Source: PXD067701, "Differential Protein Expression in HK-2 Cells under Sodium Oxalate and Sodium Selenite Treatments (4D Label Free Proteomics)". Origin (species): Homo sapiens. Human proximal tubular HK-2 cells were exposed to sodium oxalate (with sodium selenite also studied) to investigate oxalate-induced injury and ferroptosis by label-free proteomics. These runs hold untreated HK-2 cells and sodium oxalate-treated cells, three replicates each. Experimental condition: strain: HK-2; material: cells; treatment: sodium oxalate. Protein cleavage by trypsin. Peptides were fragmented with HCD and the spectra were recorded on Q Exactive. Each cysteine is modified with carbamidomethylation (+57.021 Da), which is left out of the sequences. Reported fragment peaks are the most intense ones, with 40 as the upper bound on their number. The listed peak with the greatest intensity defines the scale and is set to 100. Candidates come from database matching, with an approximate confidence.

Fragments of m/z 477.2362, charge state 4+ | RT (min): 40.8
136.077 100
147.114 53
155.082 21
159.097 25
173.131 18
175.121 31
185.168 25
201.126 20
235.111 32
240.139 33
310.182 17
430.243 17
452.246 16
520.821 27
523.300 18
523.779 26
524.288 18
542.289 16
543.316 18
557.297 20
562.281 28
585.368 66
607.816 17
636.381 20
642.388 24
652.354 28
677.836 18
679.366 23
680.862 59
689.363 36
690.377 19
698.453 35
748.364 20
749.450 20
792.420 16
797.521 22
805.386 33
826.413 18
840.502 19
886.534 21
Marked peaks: 175.121 [y1 +R] | 542.289 [y4 +VHM] | 689.363 [y5 +F] | 826.413 [y6 +H] | 557.297 [y9++ +SSL] | 607.816 [y10++ +T] | 677.836 [y12-H2O++]
Ranking: {"EAADFGTTSSLHFVHMR": "very likely"}
PTMs: none; Formula: C83H124N24O26S; Monoisotopic mass: 1904.8839 Da; Mass error: +16.6 ppm; Cleavages seen: 6 of 16; Specificity: one end was not made by the enzyme; Order not fixed by the main ion series: E1-T7, S9-L11, V14-M16